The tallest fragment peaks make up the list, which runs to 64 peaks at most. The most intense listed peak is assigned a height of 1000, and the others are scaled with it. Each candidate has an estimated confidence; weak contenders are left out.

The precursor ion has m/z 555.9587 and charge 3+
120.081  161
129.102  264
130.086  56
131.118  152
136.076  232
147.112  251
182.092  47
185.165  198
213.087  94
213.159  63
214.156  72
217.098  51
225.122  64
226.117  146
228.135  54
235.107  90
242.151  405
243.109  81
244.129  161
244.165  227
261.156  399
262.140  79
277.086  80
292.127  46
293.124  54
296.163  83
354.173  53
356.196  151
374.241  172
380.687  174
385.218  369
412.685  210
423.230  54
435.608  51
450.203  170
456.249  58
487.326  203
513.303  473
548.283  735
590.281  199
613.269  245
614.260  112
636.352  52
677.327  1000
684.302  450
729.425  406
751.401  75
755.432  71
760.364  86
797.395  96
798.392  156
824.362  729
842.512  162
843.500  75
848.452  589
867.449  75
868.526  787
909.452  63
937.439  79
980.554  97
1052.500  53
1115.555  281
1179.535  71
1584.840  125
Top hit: RIDYEM(ox)LNQLINK
Reliability: 99%
Modified residues: oxidation on M6; Elemental formula: C72H120N20O23S; Bonds covered: 9 of 12; Order not fixed by the main ion series: R1-D3, N8-Q9
Peaks accounted for: 147.11 is y(1) +K | 261.16 is y(2) +N | 374.24 is y(3) +I | 487.33 is y(4) +L | 244.17 is y(4) 2+ | 729.43 is y(6) +NQ | 842.51 is y(7) +L | 385.22 is b(3) +RID | 548.28 is b(4) +Y | 677.33 is b(5) +E | 824.36 is b(6) +M(ox) | 412.69 is b(6) 2+ | 937.44 is b(7) +L | 1179.54 is b(9) +NQ | 590.28 is b(9) 2+ | 129.10 is y(1)-H2O | 130.09 is y(1)-NH3 | 244.13 is y(2)-NH3 | 760.36 is b(6)-CH4SO | 1115.56 is b(9)-CH4SO | 909.45 is a(7) | 214.16 is int QL-CO | 228.14 is int LN | 242.15 is int QL | 243.11 is int NQ | 277.09 is int EM(ox) | 356.20 is int LNQ | 136.08 is imm. Y

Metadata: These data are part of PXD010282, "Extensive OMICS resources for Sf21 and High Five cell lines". The study covers Spodoptera frugiperda and Trichoplusia ni. The sample: strain: High Five; material: cells; extract: tryptic peptides, high pH reversed-phase prefractionated; method: MaxQuant Andromeda peak list, HCD FTMS. For digestion, trypsin was used. Fragments with a clear isotope pattern were recalculated as singly charged ions.